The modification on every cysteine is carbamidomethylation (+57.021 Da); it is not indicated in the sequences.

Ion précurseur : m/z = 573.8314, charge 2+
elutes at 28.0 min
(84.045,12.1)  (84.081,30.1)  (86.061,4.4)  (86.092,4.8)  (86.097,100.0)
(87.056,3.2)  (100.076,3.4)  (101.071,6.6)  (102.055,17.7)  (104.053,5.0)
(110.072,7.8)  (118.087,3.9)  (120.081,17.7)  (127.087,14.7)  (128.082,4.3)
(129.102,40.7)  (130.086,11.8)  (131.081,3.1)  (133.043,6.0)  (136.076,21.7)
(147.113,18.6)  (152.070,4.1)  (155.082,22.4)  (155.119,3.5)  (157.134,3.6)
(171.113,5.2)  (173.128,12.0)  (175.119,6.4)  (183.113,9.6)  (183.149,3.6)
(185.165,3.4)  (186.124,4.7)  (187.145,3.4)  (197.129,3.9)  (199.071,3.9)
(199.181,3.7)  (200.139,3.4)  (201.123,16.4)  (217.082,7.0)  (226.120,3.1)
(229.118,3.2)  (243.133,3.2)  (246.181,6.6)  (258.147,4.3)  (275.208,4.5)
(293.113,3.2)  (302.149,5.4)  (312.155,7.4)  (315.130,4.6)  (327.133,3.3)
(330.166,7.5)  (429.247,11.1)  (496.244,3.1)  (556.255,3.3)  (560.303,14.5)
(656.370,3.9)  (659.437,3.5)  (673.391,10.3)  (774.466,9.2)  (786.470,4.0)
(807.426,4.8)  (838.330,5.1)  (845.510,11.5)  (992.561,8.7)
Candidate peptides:
#1 GPFADASLLKK | 0.99
Mods: none; Calculated monoisotopic mass: 1145.6445 Da; Precursor error: +3.3 ppm; Intensity explained: 49%; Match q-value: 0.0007; Taxon: Anaerostipes caccae; Measured neutral mass: 1145.648 Da
Peak annotations: 84.081 (Imm-K-NH3), 86.097 (Imm-L/I), 120.081 (Imm-F), 127.087 (a2), 129.102 (y1-H2O), 130.086 (y1-NH3), 147.113 (y1), 155.082 (b2), 275.208 (y2), 302.149 (b3), 659.437 (y6), 774.466 (y7), 845.510 (y8), 992.561 (y9)

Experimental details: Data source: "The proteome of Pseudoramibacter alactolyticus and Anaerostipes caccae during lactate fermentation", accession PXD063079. Species listed for the study: Anaerostipes caccae and Pseudoramibacter alactolyticus. Recorded for this sample: material: cells; time: mid-exponential phase. Digestion enzyme: trypsin. Acquired on Q Exactive with HCD.